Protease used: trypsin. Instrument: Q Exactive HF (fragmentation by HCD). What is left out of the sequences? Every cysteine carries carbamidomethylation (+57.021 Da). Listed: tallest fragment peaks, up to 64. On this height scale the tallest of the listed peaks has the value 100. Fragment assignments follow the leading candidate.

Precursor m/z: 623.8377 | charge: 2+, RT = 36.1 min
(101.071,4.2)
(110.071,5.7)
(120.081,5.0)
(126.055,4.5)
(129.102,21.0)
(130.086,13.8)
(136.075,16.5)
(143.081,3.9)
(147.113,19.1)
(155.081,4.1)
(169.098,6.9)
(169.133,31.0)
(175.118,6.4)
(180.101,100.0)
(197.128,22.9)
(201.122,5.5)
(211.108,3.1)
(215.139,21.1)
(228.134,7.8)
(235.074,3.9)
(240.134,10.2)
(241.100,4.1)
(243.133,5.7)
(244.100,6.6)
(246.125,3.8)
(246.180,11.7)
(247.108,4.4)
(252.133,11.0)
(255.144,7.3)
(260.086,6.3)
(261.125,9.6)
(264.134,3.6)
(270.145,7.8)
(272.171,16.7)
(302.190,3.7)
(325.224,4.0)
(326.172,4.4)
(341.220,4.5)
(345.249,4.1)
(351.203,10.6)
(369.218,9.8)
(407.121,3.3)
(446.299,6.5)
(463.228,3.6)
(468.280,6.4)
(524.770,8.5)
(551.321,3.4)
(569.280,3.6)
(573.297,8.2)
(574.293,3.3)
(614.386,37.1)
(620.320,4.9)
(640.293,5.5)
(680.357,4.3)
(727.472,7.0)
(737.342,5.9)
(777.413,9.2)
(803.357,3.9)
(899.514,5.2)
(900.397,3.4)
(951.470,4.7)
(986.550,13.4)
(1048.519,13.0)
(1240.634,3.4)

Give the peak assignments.
614.39 = y6, 197.13 = b2-CH4SO, 129.10 = y1-H2O, 147.11 = y1, 130.09 = y1-NH3, 986.55 = y10, 246.18 = y2, 252.13 = int PAT-H2O, 261.13 = b2, 270.15 = int PAT, 727.47 = y7, 446.30 = y4, 468.28 = int PATVV, 260.09 = int SGD, 899.51 = y9, 326.17 = int DIP, 345.25 = y3, 407.12 = int M[Oxidation]SGD

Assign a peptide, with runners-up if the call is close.
1. LM[Oxidation]SGDIPATVVK: very high, 99%

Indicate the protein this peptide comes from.
HIT domain-containing protein (PTTT1_LOCUS40419, A0A8J9SCT8), residues 69 to 80.

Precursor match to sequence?
The mass error is -2.4 ppm, as the calculated m/z is 623.8392.

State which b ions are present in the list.
b2.

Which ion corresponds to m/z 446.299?
At m/z 446.299 the ion is y4, which denotes the last 4 residues (TVVK), charge 1+.